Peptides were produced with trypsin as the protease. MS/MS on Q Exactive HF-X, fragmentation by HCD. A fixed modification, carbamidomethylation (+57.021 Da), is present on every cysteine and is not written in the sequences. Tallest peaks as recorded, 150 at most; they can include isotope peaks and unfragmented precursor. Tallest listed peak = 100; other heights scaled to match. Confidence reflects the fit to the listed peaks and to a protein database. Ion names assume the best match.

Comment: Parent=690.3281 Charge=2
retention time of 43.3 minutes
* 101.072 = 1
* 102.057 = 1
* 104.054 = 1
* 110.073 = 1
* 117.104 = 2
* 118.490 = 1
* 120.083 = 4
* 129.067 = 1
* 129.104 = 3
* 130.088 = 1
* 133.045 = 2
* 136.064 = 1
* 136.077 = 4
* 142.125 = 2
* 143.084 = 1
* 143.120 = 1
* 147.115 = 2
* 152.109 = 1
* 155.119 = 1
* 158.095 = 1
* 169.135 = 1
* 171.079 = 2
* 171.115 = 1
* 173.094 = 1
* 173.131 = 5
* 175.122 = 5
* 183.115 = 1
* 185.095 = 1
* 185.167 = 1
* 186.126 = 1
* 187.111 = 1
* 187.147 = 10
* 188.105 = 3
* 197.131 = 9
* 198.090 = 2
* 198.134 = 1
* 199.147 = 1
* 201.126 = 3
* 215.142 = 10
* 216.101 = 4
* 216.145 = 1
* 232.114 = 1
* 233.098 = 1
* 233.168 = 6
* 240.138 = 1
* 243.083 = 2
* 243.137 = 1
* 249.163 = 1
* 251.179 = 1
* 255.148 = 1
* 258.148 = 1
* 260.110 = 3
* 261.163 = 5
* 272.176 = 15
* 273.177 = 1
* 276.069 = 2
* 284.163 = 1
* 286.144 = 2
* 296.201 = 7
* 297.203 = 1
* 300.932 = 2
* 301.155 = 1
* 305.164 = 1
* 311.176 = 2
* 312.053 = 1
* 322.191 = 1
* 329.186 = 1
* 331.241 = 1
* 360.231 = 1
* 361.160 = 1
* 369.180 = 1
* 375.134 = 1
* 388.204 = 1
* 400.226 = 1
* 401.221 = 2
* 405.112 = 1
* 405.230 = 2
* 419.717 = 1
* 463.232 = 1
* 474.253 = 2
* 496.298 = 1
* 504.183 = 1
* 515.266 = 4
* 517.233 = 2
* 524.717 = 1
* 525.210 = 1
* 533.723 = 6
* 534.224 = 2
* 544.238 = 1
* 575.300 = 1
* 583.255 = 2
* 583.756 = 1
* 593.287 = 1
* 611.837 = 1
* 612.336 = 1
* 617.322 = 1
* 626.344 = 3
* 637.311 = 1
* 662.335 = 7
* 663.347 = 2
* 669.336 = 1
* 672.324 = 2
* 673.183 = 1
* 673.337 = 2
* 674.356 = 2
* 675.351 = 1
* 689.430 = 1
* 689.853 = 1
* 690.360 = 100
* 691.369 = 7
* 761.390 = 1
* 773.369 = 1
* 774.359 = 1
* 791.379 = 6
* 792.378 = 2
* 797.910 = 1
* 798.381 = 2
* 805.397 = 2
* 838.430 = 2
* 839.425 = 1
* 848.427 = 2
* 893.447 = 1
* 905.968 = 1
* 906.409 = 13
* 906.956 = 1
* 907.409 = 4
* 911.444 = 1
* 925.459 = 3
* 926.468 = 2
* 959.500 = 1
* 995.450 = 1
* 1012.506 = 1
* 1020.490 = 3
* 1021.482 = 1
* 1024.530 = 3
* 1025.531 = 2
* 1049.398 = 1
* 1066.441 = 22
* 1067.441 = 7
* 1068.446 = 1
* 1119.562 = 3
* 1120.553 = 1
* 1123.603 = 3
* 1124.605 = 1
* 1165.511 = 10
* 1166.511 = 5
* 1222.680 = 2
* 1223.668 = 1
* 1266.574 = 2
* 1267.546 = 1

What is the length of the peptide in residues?
The peptide has 11 residues.

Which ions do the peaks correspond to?
m/z 175.122: y1 +R
m/z 272.176: y2 +P
m/z 401.221: y3 +E
m/z 515.266: y4 +N
m/z 662.335: y5 +F
m/z 791.379: y6 +E
m/z 906.409: y7 +D
m/z 1066.441: y8 +C
m/z 533.723: y8^2
m/z 1165.511: y9 +V
m/z 583.255: y9^2
m/z 215.142: b2 +LT
m/z 158.095: y1-NH3
m/z 255.148: y2-NH3
m/z 773.369: y6-H2O
m/z 774.359: y6-NH3
m/z 524.717: y8-H2O^2
m/z 525.210: y8-NH3^2
m/z 197.131: b2-H2O
m/z 296.201: b3-H2O
m/z 187.147: a2
m/z 173.131: internal-TV-CO
m/z 183.115: internal-TV-H2O
m/z 201.126: internal-TV
m/z 232.114: internal-VC-CO
m/z 260.110: internal-VC
m/z 276.069: internal-CD
m/z 361.160: internal-TVC
m/z 405.112: internal-CDE
m/z 504.183: internal-VCDE
m/z 102.057: imm E
m/z 120.083: imm F
m/z 133.045: imm C(cam)
m/z 198.134: b2-H2O M+1
m/z 216.145: b2 M+1
m/z 273.177: y2 M+1
m/z 297.203: b3-H2O M+1
m/z 534.224: y8^2 M+1
m/z 583.756: y9^2 M+1
m/z 792.378: y6 M+1
m/z 907.409: y7 M+1
m/z 1067.441: y8 M+1
m/z 1068.446: y8 M+2
m/z 1166.511: y9 M+1

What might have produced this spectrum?
1) LTVCDEFNEPR | 99%

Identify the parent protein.
PDZ domain-containing protein (CNY62_07095, A0A1D2LB17, Brochothrix thermosphacta), residues 359 to 369 (shared; other genes: 1).